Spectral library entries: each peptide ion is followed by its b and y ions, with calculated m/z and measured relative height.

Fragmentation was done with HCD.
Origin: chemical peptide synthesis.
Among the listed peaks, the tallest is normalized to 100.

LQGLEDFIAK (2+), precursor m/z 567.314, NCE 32
147.113 <36> = y1
218.150 <16> = y2
242.150 <42> = b2
299.171 <19> = b3
331.234 <11> = y3
478.302 <11> = y4
510.772 <4> = y9++
593.329 <17> = y5
722.372 <17> = y6
835.456 <10> = y7
892.477 <100> = y8
1020.536 <7> = y9

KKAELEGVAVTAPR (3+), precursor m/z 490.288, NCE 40
129.102 <22> = b2++
175.119 <18> = y1
257.197 <5> = b2
272.166 <21> = y5++
272.172 <21> = y2
328.234 <4> = b3
343.209 <21> = y3
428.250 <2> = b8++
444.257 <100> = y4
457.277 <5> = b4
543.325 <46> = y5
570.361 <6> = b5
614.362 <61> = y6
699.404 <5> = b6
713.430 <3> = y7
756.425 <16> = b7
770.452 <9> = y8
855.493 <7> = b8
926.531 <6> = b9

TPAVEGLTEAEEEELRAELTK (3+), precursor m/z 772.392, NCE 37
147.113 <27> = y1
199.108 <62> = b2
248.160 <33> = y2
270.145 <100> = b3
361.245 <14> = y3
369.213 <21> = b4
415.758 <2> = y7++
490.287 <3> = y4
498.256 <7> = b5
544.801 <2> = y9++
555.277 <4> = b6
561.324 <7> = y5
609.322 <3> = y10++
668.361 <3> = b7
673.844 <4> = y11++
709.362 <10> = y12++
717.425 <10> = y6
769.409 <1> = b8
773.883 <4> = y13++
824.407 <14> = y14++
830.509 <14> = y7
880.949 <3> = y15++
898.452 <2> = b9
909.460 <11> = y16++
959.552 <12> = y8
973.981 <9> = y17++
1023.516 <4> = y18++
1059.034 <3> = y19++
1088.595 <14> = y9
1098.531 <1> = b11
1217.637 <18> = y10
1227.574 <1> = b12
1346.680 <17> = y11
1417.717 <23> = y12
1546.760 <10> = y13
1647.807 <10> = y14
1817.913 <2> = y16

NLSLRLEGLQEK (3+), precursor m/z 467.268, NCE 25
147.113 <1> = y1
228.134 <6> = b2
276.155 <1> = y2
287.663 <1> = y5++
315.166 <1> = b3
404.214 <2> = y3
442.253 <1> = b8++
486.777 <2> = y8++
517.298 <1> = y4
543.319 <9> = y9++
574.320 <5> = y5
586.835 <100> = y10++
643.377 <9> = y11++
703.362 <1> = y6
816.446 <1> = y7

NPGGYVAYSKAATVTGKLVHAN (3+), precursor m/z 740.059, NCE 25
133.061 <32> = y1
204.098 <10> = y2
212.103 <71> = b2
269.124 <13> = b3
326.146 <21> = b4
341.157 <43> = y3
420.240 <13> = y8++
440.225 <15> = y4
469.775 <14> = y9++
489.209 <36> = b5
520.298 <18> = y10++
553.309 <8> = y5
554.775 <17> = b11++
555.817 <9> = y11++
588.278 <27> = b6
590.293 <20> = b12++
591.336 <8> = y12++
640.817 <21> = b13++
655.383 <9> = y13++
659.315 <16> = b7
698.899 <26> = y14++
738.426 <42> = y7
740.875 <83> = b15++
780.431 <44> = y15++
815.949 <99> = y16++
833.433 <8> = b17++
839.473 <80> = y8
865.483 <99> = y17++
938.542 <26> = y9
939.510 <25> = b19++
947.015 <39> = y18++
975.526 <100> = y19++
1004.037 <93> = y20++
1008.039 <18> = b20++
1039.589 <31> = y10
1052.563 <10> = y21++
1110.627 <10> = y11
1181.664 <9> = y12

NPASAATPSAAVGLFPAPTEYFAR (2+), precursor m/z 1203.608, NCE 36
175.119 <44> = y1
212.103 <68> = b2
283.140 <18> = b3
370.172 <17> = b4
441.209 <12> = b5
512.246 <17> = b6
556.288 <15> = y4
613.294 <12> = b7
883.431 <20> = y7
1051.521 <100> = y9
1198.589 <36> = y10
1311.673 <15> = y11
1368.695 <61> = y12
1467.763 <17> = y13
1538.800 <11> = y14
1793.922 <93> = y17

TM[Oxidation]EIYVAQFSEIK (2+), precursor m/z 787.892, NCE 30
147.113 <21> = y1
249.090 <64> = b2
260.197 <17> = y2
378.133 <82> = b3
389.239 <4> = y3
476.271 <16> = y4
491.217 <34> = b4
623.340 <17> = y5
654.280 <6> = b5
822.436 <53> = y7
921.504 <42> = y8
1084.567 <100> = y9
1197.651 <28> = y10
1326.694 <47> = y11

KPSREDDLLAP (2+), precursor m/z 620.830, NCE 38
116.071 <100> = y1
187.108 <39> = y2
226.155 <5> = b2
414.696 <30> = b7++
471.238 <29> = b8++
527.780 <13> = b9++
713.358 <6> = b6
828.385 <33> = b7
941.469 <26> = b8
1054.553 <15> = b9
1125.590 <12> = b10

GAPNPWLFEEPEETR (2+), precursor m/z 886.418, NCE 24
129.066 <1> = b2
175.119 <1> = y1
226.119 <1> = b3
276.167 <3> = y2
340.162 <5> = b4
405.209 <1> = y3
437.214 <2> = b5
534.252 <1> = y4
623.294 <4> = b6
631.305 <14> = y5
668.314 <1> = y10++
716.841 <46> = y11++
736.378 <10> = b7
760.347 <9> = y6
773.862 <2> = y12++
822.389 <100> = y13++
857.907 <2> = y14++
883.446 <3> = b8
889.390 <12> = y7
1012.489 <2> = b9
1036.458 <30> = y8
1141.531 <2> = b10
1149.542 <14> = y9
1335.622 <4> = y10
1367.627 <1> = b12
1432.674 <24> = y11
1496.669 <1> = b13
1546.717 <3> = y12
1597.717 <1> = b14
1643.770 <1> = y13